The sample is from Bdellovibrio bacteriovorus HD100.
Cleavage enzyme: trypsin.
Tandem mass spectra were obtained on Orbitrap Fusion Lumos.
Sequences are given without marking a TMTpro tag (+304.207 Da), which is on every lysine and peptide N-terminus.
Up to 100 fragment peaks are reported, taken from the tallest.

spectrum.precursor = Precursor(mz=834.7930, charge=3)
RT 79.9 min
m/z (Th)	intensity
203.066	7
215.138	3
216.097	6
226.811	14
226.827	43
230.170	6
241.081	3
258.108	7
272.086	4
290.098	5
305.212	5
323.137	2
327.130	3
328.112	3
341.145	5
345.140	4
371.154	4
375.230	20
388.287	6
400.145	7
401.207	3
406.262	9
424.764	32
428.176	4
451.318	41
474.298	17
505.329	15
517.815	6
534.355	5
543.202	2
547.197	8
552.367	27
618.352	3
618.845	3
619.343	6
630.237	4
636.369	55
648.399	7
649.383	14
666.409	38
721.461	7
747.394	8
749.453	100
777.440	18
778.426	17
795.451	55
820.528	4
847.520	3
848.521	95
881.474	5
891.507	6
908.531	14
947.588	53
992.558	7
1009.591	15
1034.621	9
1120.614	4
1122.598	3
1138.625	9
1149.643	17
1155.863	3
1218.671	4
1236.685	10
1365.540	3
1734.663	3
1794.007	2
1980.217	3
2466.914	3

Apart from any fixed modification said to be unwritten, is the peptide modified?
No, none to report.

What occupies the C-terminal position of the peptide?
Lysine, written K.

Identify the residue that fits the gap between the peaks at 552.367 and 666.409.
The gap amounts to 114.042; the matching residue is asparagine (N) at residue mass 114.043.

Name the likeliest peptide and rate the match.
TVMIVVSDSQETIENTK
Certainty: 0.99

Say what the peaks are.
749.453 (b4) | 848.521 (b5) | 636.369 (b3) | 795.451 (y4) | 947.588 (b6) | 451.318 (y1) | 666.409 (y3) | 552.367 (y2) | 777.440 (y4-18) | 1149.643 (b8) | 778.426 (y4-17) | 505.329 (b2) | 1009.591 (y6) | 908.531 (y5) | 649.383 (y3-17) | 1236.685 (b9) | 1034.621 (b7) | 1138.625 (y7) | 406.262 (b1) | 648.399 (y3-18) | 258.108 (internal-QE) | 721.461 (a4) | 992.558 (y6-17) | 203.066 (internal-SD) | 216.097 (internal-SQ) | 891.507 (y5-17) | 305.212 (cleaved tag) | 534.355 (y2-18) | 290.098 (internal-SDS) | 820.528 (a5) | 272.086 (internal-SDS-18) | 1120.614 (y7-18) | 1218.671 (b9-18) | 345.140 (internal-SQE) | 215.138 (internal-TI) | 618.352 (b3-18) | 327.130 (internal-SQE-18)

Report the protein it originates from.
DNA binding HTH domain-containing protein (Bd1238, Q6MNL0), residues 4 to 20.